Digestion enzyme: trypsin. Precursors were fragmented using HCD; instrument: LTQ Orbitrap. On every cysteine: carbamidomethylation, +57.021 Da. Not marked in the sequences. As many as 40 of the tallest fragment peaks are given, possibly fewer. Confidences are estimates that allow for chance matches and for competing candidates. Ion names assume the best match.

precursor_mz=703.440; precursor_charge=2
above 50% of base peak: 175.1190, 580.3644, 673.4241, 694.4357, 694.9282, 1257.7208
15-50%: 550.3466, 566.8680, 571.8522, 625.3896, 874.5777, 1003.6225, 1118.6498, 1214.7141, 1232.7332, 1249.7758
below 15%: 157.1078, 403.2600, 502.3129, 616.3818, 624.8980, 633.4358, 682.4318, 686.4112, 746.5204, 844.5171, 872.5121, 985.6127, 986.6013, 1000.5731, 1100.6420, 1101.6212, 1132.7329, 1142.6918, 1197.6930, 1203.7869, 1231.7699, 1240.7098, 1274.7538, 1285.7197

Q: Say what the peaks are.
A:
- 175.1190: y1
- 633.4358: y5
- 746.5204: y6
- 874.5777: y7
- 1003.6225: y8
- 502.3129: y8^2
- 580.3644: y9^2
- 1274.7538: y10
- 403.2600: b3
- 872.5121: b7
- 1000.5731: b8
- 1231.7699: b10
- 616.3818: b10^2
- 157.1078: y1-18
- 985.6127: y8-18
- 986.6013: y8-17
- 1257.7208: y10-17
- 844.5171: a7
- 694.4357: parent-18^2
- 694.9282: parent-17^2

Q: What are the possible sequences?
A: [Dimethyl:2H(4)]-VDREQLVQK[Dimethyl:2H(4)]AR (90%)